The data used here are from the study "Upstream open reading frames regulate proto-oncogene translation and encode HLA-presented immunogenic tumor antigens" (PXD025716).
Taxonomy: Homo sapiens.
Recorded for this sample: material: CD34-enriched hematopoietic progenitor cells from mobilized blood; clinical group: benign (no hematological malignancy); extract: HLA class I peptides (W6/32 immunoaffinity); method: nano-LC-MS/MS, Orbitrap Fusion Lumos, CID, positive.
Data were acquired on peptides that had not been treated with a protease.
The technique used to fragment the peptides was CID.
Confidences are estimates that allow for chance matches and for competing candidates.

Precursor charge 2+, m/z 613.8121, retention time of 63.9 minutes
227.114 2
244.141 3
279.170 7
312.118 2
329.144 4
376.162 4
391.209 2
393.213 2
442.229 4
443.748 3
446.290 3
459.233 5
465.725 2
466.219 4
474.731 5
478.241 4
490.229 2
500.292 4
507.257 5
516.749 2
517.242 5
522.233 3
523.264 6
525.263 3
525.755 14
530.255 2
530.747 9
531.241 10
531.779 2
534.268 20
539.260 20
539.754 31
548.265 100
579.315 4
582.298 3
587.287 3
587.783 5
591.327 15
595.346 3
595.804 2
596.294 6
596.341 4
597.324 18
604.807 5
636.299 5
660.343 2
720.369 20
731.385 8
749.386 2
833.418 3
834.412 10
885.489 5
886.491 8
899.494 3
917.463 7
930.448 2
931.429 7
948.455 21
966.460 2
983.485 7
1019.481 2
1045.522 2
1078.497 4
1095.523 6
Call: SRFSLENNFL
Estimated confidence: 99%
Modified residues: none; Calculated monoisotopic mass: 1225.6091 Da; Bonds covered: 8 of 9; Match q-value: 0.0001; From protein: Signal transducer and activator of transcription 1-alpha/beta (STAT1, P42224); Residues: 69-78; Organism: Homo sapiens; Precursor neutral mass: 1225.610 Da
Fragment ions:
227.114 2 b2-NH3
244.141 3 b2
279.170 7 y2
312.118 2 n/a
329.144 4 n/a
376.162 4 internal NNF
391.209 2 b3
393.213 2 y3
442.229 4 n/a
443.748 3 n/a
446.290 3 n/a
459.233 5 n/a
465.725 2 b8-H2O^2
466.219 4 b8-NH3^2
474.731 5 b8^2
478.241 4 b4
490.229 2 y4-NH3
500.292 4 n/a
507.257 5 y4
516.749 2 n/a
517.242 5 n/a
522.233 3 n/a
523.264 6 n/a
525.263 3 n/a
525.755 14 n/a
530.255 2 n/a
530.747 9 n/a
531.241 10 n/a
531.779 2 n/a
534.268 20 n/a
539.260 20 b9-H2O^2
539.754 31 b9-NH3^2
548.265 100 b9^2
579.315 4 n/a
582.298 3 n/a
587.287 3 n/a
587.783 5 n/a
591.327 15 b5
595.346 3 n/a
595.804 2 n/a
596.294 6 n/a
596.341 4 n/a
597.324 18 n/a
604.807 5 parent-H2O^2
636.299 5 y5
660.343 2 n/a
720.369 20 b6
731.385 8 n/a
749.386 2 y6
833.418 3 n/a
834.412 10 b7
885.489 5 n/a
886.491 8 n/a
899.494 3 n/a
917.463 7 n/a
930.448 2 b8-H2O
931.429 7 b8-NH3
948.455 21 b8
966.460 2 y8-NH3
983.485 7 y8
1019.481 2 n/a
1045.522 2 n/a
1078.497 4 b9-NH3
1095.523 6 b9
Probable second peptide in the scan: RQFDLAWQY (2+, m/z 613.80): 660.34 b5, 731.39 b6, 917.46 b7, 1045.52 b8